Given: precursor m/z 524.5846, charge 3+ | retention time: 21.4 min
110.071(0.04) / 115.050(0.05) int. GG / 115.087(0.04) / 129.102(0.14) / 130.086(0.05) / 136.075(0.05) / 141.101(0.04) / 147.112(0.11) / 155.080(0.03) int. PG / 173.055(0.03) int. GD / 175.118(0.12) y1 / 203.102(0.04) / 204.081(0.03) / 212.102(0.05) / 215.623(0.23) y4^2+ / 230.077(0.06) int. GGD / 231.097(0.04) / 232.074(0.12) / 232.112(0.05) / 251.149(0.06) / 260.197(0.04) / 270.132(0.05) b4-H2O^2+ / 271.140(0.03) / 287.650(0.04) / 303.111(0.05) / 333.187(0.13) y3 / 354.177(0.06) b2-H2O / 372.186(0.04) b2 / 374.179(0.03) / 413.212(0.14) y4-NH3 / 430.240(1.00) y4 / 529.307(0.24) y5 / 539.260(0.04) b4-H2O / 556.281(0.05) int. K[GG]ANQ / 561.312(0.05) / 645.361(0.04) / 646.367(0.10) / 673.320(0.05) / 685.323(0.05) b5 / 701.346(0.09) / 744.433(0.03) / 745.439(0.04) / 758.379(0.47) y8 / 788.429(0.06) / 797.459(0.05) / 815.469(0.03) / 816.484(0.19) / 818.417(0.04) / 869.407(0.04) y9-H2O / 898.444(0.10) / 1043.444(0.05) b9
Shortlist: {"EK[GG]ANQEGGDVPGTR": "99%"}
Mods: a diglycine remnant of ubiquitin on K2
Chemical formula: C62H102N22O26
Mass error: -1.0 ppm
Bond coverage: 7 of 13
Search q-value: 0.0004
Organism: Mus musculus
Measured neutral mass: 1570.732 Da
Residues whose order the peaks leave open: E1-K2, A3-Q5, G7-D9, G12-T13

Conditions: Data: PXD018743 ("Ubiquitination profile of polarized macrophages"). Sample origin: Mus musculus. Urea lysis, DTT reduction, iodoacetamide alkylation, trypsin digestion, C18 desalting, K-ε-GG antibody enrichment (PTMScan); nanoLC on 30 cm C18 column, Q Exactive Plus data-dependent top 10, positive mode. Conditions of this sample: material: macrophages; treatment: vehicle (PBS); extract: K-ε-GG ubiquitin remnant peptide enrichment. Proteolysis: trypsin. Frag. method: HCD.